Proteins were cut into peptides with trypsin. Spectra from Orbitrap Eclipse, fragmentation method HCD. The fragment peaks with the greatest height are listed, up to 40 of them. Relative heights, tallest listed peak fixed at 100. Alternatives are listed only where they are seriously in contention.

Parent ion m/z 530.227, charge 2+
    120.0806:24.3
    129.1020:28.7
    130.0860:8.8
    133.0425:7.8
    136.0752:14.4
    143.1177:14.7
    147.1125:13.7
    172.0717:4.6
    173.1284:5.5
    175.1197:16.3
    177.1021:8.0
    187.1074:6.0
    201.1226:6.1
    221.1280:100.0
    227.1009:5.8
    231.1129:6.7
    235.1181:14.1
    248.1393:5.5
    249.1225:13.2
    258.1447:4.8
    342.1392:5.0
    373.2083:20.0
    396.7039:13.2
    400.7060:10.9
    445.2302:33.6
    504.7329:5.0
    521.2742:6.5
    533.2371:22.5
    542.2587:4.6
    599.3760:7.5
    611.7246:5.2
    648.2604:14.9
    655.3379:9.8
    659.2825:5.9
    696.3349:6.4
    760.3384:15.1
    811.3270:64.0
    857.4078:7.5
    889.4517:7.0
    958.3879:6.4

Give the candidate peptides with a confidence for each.
TFYDC(cam)PEK
Match probability: 99%

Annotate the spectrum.
147.11 -> y1; 373.21 -> y3; 533.24 -> y4; 648.26 -> y5; 811.33 -> y6; 958.39 -> y7; 249.12 -> b2; 129.10 -> y1-H2O; 130.09 -> y1-NH3; 258.14 -> y2-H2O; 231.11 -> b2-H2O; 221.13 -> a2; 227.10 -> PE internal; 120.08 -> immonium F; 133.04 -> immonium C(cam); 136.08 -> immonium Y

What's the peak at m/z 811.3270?
The peak at m/z 811.3270 is the ion y6, which here means the last 6 residues (YDCPEK), charge 1+.

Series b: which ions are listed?
b2.

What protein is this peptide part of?
NADH dehydrogenase [ubiquinone] 1 beta subcomplex subunit 5, mitochondrial (Ndufb5, G3I1D5), residues 124 to 131 (other genes whose proteins hold it: 1).